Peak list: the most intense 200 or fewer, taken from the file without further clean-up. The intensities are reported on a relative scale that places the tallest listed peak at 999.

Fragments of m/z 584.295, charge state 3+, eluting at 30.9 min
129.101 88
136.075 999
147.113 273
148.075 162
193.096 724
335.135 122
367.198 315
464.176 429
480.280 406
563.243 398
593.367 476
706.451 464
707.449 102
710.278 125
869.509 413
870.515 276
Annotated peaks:
129.101: y_1-H2O+
136.075: immonium Y
147.113: y_1+
193.096: a_1+
335.135: b_2+
367.198: y_3+
464.176: b_3+
480.280: y_4+
563.243: b_4+
593.367: y_5+
706.451: y_6+
707.449: y_6+ isotope
710.278: b_5+
869.509: y_7+
870.515: y_7+ isotope
ID: [Carbamidomethyl]-YNEVM[Oxidation]ATYLLLGYK, 75%

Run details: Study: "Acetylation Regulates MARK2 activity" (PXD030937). Sample organism: Homo sapiens. The study tests whether the acetyltransferase CBP acetylates the tau kinase MARK2 and how this changes MARK2 phosphorylation. Catalytically inactive MARK2 (K82R) was expressed in 293A cells alone or together with wild-type CBP, immunopurified, gel-excised and mapped for acetylation and phosphorylation sites by LC-MS/MS. Proteins were subjected to digestion with trypsin. The measurements used Q Exactive HF as the mass spectrometer and HCD for fragmentation.